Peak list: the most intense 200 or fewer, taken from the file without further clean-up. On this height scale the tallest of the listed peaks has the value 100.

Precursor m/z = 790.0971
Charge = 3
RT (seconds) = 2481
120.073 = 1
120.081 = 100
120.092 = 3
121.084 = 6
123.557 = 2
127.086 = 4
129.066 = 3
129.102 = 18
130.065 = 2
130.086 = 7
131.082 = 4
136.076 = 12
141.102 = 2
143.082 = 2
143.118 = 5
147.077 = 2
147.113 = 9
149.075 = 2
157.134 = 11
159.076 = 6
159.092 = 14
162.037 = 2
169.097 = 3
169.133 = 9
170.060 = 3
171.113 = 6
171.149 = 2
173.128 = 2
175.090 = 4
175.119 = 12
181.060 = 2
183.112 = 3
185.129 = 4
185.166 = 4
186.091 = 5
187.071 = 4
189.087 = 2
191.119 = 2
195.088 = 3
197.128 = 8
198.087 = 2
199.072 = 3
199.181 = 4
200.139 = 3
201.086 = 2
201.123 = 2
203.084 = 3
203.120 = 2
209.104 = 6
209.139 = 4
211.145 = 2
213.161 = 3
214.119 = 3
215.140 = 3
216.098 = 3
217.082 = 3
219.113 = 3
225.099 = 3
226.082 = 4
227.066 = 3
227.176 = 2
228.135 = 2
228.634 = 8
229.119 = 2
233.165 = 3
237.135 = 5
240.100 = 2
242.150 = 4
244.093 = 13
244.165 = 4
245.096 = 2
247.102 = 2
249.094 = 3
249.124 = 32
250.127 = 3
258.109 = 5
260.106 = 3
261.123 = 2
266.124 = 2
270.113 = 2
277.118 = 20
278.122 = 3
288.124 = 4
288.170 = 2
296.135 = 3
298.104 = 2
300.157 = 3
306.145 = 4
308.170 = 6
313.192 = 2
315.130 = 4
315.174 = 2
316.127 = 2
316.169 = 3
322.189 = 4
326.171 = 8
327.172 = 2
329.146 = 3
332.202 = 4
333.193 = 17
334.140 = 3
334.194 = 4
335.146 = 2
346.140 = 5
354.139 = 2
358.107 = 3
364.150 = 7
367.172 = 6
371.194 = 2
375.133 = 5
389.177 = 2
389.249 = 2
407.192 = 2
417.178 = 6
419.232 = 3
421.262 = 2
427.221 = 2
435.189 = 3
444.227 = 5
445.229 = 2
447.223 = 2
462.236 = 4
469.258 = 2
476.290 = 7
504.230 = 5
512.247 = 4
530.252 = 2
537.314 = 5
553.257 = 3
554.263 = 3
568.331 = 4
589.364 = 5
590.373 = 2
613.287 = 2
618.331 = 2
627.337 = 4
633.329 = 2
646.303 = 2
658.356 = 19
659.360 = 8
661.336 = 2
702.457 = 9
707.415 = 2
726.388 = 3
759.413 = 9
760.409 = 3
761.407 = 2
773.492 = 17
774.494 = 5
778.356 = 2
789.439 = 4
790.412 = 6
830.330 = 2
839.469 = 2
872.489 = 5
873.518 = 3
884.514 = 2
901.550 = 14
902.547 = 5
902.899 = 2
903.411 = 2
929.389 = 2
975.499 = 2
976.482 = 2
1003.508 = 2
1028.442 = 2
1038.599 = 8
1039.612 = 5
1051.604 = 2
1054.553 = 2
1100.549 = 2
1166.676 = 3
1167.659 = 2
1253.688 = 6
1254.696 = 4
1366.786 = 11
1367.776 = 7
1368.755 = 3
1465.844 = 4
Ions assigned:
175.119 → y1 +R
389.249 → y3 +TI
476.290 → y4 +S
589.364 → y5 +L
702.457 → y6 +L
773.492 → y7 +A
901.550 → y8 +Q
1038.599 → y9 +H
1166.676 → y10 +Q
1253.688 → y11 +S
1366.786 → y12 +L
1465.844 → y13 +V
277.118 → b2 +FE
364.150 → b3 +S
435.189 → b4 +A
884.514 → y8-NH3
346.140 → b3-H2O
417.178 → b4-H2O
249.124 → a2
407.192 → a4
306.145 → internal SAF
308.170 → internal AHV
322.189 → internal LAH
419.232 → internal SAFL
469.258 → internal FLAH
120.081 → imm F
121.084 → imm F M+1
250.127 → a2 M+1
278.122 → b2 M+1
590.373 → y5 M+1
774.494 → y7 M+1
902.547 → y8 M+1
1039.612 → y9 M+1
1254.696 → y11 M+1
Sequence: FESAFLAHVLSQHQALLSTIR (prob. 99%)
Mods: none
Molecular formula: C108H170N30O30
Monoisotopic mass: 2367.2699 Da
Mass error: -0.2 ppm
Cleavages seen: 15 of 20
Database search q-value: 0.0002
Observed mass: 2367.269 Da

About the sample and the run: The sample was prepared from Gallus gallus. The protease used was trypsin. Instrument used: Q Exactive HF. Fragmentation used: HCD.